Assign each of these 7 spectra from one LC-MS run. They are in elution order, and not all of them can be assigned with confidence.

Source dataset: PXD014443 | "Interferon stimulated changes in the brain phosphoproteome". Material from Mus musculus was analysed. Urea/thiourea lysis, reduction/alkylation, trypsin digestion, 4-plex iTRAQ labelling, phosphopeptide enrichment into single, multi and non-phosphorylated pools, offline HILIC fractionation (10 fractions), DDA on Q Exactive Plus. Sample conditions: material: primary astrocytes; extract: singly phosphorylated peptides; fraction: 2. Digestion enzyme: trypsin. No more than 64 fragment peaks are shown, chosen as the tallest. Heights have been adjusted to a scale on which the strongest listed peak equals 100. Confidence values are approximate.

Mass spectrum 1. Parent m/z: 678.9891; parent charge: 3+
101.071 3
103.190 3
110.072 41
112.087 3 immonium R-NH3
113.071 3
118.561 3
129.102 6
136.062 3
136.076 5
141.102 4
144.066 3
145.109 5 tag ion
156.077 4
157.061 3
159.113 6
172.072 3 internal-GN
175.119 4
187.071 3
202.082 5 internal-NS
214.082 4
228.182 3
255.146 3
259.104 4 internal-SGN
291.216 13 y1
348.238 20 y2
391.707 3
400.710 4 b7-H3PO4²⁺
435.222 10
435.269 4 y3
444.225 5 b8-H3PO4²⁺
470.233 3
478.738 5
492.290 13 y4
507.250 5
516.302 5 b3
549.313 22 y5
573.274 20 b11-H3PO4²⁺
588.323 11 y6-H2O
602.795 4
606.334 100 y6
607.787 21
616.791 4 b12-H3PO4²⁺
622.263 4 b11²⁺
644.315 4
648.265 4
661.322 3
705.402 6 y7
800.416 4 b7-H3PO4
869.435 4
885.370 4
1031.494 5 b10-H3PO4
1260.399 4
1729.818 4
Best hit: [iTRAQ4plex]-RTNST[Phospho]GGSSGNSVGGGSGK[iTRAQ4plex] [low]; or [iTRAQ4plex]-RTNS[Phospho]TGGSSGNSVGGGSGK[iTRAQ4plex] [low]

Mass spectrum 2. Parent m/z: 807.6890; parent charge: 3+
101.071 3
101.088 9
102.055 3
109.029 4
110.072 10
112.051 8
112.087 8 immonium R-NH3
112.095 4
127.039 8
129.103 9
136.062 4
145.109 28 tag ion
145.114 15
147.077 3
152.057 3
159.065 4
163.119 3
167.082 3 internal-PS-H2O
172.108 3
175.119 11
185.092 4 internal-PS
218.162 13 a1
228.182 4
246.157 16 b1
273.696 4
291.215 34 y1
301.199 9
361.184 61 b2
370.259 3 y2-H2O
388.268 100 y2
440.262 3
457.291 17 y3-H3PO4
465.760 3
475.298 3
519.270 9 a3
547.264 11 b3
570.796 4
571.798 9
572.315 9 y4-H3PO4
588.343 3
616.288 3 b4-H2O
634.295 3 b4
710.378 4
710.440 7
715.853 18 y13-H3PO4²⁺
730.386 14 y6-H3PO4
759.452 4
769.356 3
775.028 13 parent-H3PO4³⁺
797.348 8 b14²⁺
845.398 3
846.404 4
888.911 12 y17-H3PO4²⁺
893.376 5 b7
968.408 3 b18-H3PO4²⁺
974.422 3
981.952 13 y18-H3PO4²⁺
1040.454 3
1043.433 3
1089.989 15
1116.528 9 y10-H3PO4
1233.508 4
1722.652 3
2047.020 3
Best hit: [iTRAQ4plex]-TDWSSGDASRPSSDSADS[Phospho]PK[iTRAQ4plex] [high]
Modifications: an iTRAQ 4-plex tag on the N-terminus, phosphorylation on S18 and an iTRAQ 4-plex tag on K20; Monoisotopic mass: 2420.0373 Da; Backbone bonds with an ion: 8 of 19

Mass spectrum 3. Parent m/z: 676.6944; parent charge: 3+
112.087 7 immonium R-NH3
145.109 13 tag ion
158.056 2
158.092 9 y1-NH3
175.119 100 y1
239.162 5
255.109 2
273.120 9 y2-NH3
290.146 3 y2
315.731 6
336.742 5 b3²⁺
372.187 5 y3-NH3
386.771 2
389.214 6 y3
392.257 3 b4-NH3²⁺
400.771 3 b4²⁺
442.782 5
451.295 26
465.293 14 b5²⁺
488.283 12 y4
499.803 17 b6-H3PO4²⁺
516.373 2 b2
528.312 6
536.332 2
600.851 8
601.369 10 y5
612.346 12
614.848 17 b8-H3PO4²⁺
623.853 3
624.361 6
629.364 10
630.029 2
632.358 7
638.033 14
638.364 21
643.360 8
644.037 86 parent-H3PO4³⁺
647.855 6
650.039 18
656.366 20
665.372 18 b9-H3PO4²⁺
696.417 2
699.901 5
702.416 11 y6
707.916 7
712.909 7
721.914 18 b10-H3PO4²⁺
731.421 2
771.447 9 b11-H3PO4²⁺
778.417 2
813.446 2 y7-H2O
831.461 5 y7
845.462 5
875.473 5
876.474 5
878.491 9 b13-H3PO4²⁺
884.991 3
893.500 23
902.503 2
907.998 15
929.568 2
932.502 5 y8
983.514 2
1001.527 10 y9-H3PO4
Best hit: [iTRAQ4plex]-VK[iTRAQ4plex]RQES[Phospho]TETLVVDR [very high]
Modifications: an iTRAQ 4-plex tag on the N-terminus, an iTRAQ 4-plex tag on K2 and phosphorylation on S6; Monoisotopic mass: 2027.0656 Da; Backbone bonds with an ion: 12 of 13; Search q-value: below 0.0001

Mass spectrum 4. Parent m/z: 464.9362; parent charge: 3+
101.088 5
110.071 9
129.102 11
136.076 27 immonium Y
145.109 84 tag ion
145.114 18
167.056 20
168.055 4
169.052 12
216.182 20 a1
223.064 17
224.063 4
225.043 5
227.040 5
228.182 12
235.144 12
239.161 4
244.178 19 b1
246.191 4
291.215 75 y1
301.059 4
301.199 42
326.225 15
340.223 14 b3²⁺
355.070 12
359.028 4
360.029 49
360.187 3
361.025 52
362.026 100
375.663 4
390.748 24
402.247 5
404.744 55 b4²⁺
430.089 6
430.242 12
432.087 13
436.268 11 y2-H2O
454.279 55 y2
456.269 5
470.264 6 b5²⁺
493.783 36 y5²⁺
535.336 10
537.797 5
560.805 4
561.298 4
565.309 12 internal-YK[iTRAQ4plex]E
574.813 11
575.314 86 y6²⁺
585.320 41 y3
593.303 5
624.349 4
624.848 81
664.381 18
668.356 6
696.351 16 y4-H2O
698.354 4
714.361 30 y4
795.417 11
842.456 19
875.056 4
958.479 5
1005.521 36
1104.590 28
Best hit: [iTRAQ4plex]-VYK[iTRAQ4plex]EMYK[iTRAQ4plex] [very high]
Modifications: an iTRAQ 4-plex tag on the N-terminus, an iTRAQ 4-plex tag on K3 and an iTRAQ 4-plex tag on K7; Monoisotopic mass: 1391.7848 Da; Backbone bonds with an ion: 6 of 6; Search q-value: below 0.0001

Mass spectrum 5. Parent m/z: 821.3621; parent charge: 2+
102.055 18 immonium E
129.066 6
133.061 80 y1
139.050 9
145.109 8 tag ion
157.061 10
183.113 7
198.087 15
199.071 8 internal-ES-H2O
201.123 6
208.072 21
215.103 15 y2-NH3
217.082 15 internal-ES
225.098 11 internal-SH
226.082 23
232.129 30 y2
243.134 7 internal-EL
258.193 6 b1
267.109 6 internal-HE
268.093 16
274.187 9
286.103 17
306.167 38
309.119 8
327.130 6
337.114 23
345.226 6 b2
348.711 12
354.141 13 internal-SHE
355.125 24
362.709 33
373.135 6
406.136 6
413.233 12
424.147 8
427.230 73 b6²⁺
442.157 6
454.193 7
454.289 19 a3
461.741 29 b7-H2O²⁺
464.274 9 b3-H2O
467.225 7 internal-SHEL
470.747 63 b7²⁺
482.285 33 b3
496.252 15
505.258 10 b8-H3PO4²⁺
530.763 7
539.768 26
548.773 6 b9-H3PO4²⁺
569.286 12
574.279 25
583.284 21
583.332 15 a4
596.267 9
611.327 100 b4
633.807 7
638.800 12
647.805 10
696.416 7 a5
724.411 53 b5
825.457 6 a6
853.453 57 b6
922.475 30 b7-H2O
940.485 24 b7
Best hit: [iTRAQ4plex]-ISHELESS[Phospho]SSEVN [moderate]; or [iTRAQ4plex]-ISHELESSS[Phospho]SEVN [very low]; or [iTRAQ4plex]-ISHELES[Phospho]SSSEVN [very low]

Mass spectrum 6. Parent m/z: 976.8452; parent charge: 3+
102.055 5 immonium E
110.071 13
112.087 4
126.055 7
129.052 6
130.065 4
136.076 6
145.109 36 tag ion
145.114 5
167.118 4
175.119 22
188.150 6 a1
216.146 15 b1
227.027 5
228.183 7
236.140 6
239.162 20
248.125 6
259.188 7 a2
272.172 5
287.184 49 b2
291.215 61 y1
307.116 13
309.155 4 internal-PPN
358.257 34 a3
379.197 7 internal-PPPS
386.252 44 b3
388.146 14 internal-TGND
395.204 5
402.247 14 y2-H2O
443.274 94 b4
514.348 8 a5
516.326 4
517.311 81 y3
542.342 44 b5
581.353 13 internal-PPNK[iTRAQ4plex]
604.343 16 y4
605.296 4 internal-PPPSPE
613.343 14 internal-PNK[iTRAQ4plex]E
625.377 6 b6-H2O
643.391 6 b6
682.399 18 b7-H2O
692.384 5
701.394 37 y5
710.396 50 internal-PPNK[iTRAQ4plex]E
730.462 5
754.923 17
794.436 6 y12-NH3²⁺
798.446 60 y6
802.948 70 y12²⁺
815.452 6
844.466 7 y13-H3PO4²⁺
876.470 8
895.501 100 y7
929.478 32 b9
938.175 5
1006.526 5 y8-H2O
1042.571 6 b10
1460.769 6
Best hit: [iTRAQ4plex]-AAVGVTGNDITT[Phospho]PPNK[iTRAQ4plex]EPPPSPEK[iTRAQ4plex] [high]; or [iTRAQ4plex]-AAVGVTGNDIT[Phospho]TPPNK[iTRAQ4plex]EPPPSPEK[iTRAQ4plex] [very low]
Modifications: an iTRAQ 4-plex tag on the N-terminus, phosphorylation on T12, an iTRAQ 4-plex tag on K16 and an iTRAQ 4-plex tag on K24; Monoisotopic mass: 2927.5007 Da; Backbone bonds with an ion: 15 of 23

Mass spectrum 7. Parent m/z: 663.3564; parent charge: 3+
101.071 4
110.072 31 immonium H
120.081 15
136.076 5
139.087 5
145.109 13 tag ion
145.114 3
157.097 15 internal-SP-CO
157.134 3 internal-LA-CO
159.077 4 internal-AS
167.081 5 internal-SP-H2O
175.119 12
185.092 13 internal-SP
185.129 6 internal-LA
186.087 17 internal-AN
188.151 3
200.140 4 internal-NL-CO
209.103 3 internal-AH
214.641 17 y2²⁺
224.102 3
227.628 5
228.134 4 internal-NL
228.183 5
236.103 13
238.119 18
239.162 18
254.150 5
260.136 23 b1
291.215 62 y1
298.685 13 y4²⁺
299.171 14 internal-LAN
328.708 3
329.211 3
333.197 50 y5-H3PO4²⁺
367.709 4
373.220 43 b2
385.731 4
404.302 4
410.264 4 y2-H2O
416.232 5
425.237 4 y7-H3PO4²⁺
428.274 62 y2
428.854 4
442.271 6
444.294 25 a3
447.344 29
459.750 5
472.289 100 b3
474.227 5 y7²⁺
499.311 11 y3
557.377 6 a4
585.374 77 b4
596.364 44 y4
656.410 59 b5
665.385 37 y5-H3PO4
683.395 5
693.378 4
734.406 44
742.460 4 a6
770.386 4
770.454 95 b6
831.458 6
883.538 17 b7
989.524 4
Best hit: [iTRAQ4plex]-DLVLANLASPSS[Phospho]PAHK[iTRAQ4plex] [moderate]; or [iTRAQ4plex]-DLVLANLASPS[Phospho]SPAHK[iTRAQ4plex] [very low]